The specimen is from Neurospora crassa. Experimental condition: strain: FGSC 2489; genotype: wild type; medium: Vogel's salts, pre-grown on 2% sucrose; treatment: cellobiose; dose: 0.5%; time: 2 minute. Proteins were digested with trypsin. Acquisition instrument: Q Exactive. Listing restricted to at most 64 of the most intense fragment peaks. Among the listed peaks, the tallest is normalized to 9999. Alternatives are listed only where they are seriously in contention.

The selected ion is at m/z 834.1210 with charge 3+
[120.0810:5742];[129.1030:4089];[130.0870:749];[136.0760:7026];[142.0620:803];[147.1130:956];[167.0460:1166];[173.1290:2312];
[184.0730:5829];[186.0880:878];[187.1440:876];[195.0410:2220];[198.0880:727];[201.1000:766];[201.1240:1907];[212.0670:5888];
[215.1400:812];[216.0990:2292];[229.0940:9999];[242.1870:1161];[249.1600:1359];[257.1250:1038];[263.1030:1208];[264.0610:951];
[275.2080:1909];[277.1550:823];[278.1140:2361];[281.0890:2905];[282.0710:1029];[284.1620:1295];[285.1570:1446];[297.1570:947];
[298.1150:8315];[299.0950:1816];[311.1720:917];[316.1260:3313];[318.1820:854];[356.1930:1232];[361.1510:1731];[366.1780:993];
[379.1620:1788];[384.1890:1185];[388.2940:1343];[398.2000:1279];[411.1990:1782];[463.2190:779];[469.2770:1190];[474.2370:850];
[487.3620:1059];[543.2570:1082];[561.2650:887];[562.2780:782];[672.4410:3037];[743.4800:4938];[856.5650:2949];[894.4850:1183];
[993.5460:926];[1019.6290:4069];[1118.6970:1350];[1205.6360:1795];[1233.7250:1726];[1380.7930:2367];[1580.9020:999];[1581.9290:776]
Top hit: NNSLYNTLSIFDVYIAGQVLKK
Certainty: high
Lower-ranked matches: n/a
Molecular formula: C115H182N28O34
Protein match: phosphoserine transaminase (ser-7, Q7RWH9)
Position in protein: 296-317
Species: Neurospora crassa
Neutral mass: 2499.341 Da
Residues the ladder does not order: L4-L8, S9-I10, G17-Q18
Labelled peaks:
229.09 → b2
298.12 → b3-H2O
136.08 → imm(Y)
212.07 → b2-NH3
120.08 → imm(F)
743.48 → y7
129.10 → y1-H2O
1019.63 → y9
316.13 → b3
672.44 → y6
856.57 → y8
1380.79 → y12
278.11 → internal YN
173.13 → internal SL-CO
216.10 → internal NT
275.21 → y2
201.12 → internal SL
379.16 → internal YNT
411.20 → b4-H2O
361.15 → internal YNT-H2O
1233.73 → y11
285.16 → internal GQV
249.16 → internal LY-CO
1118.70 → y10
388.29 → y3
356.19 → internal AGQV
263.10 → internal FD
242.19 → internal LK
487.36 → y4
257.13 → internal AGQ
1580.90 → y14
147.11 → y1
186.09 → internal GQ
187.14 → internal TL-CO
277.16 → internal LY
215.14 → internal TL
463.22 → internal SIFD
201.10 → a2
130.09 → y1-NH3
198.09 → internal NT-H2O